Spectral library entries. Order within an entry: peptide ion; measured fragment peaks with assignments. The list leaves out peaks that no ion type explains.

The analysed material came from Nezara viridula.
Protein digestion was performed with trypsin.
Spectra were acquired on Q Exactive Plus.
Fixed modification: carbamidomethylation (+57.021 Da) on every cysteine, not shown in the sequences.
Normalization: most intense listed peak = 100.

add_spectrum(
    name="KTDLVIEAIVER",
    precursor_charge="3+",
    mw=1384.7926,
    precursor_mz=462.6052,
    ions=[(102.055, 34.4, "immonium E"), (157.133, 15.0, "internal AI-CO"), (158.092, 1.8, "y1-NH3"), (173.092, 3.6, "b3²⁺"), (175.119, 42.8, "y1"), (183.075, 3.1, "internal EA-H2O"), (185.128, 9.8, "internal AI"), (185.164, 9.4, "internal LV-CO"), (201.087, 3.2, "internal EA"), (201.123, 5.5, "internal DL-CO"), (202.119, 1.7, "y3²⁺"), (213.159, 5.7, "internal LV"), (215.139, 7.9, "internal IE-CO"), (229.117, 7.0, "internal DL"), (230.149, 3.6, "b2"), (243.133, 13.5, "internal IE"), (258.660, 8.0, "y4²⁺"), (287.134, 7.4, "y2-NH3"), (296.160, 3.3, "internal IEA-H2O"), (304.161, 28.2, "y2"), (314.170, 4.6, "internal IEA"), (328.186, 6.7, "internal DLV"), (330.165, 6.9, "internal TDL"), (345.176, 7.4, "b3"), (386.203, 5.6, "y3-NH3"), (403.229, 100.0, "y3"), (413.239, 1.4, "internal VIEA"), (429.233, 6.8, "internal TDLV"), (430.268, 1.5, "a4"), (440.247, 4.4, "b4-H2O"), (458.260, 21.0, "b4"), (516.313, 58.3, "y4"), (529.334, 18.4, "a5"), (539.318, 11.0, "b5-H2O"), (557.328, 84.2, "b5"), (587.350, 79.7, "y5"), (652.395, 3.5, "b6-H2O"), (670.412, 36.0, "b6"), (698.383, 19.7, "y6-H2O"), (716.392, 65.8, "y6"), (799.456, 19.9, "b7"), (829.476, 11.5, "y7"), (852.479, 1.8, "b8-H2O"), (870.492, 13.9, "b8")]
)
Chance of being right: 0.99